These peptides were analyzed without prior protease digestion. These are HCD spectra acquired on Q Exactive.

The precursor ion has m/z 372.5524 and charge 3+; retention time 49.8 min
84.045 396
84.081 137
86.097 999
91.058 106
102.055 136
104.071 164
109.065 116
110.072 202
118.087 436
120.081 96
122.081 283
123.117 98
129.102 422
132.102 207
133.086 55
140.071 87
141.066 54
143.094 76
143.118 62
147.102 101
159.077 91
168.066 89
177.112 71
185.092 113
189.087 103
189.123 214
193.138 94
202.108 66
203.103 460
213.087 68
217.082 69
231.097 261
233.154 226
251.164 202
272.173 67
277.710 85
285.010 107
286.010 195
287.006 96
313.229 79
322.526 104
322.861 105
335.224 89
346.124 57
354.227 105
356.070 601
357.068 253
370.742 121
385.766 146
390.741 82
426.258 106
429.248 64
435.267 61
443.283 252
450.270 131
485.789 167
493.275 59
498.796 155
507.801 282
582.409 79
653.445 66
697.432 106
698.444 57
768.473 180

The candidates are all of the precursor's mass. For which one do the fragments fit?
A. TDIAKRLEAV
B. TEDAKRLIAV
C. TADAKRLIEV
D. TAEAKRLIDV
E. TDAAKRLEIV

TEDAKRLIAV, listed as B.

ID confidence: 0.99
Annotation:
- 118.09: y1
- 189.12: y2
- 385.77: y7²⁺
- 443.28: y8²⁺
- 507.80: y9²⁺
- 231.10: b2
- 346.12: b3
- 498.80: y9-H2O²⁺
- 213.09: b2-H2O
- 203.10: a2
- 84.05: immonium E-H2O
- 84.08: immonium K-NH3
- 86.10: immonium L/I
- 102.06: immonium E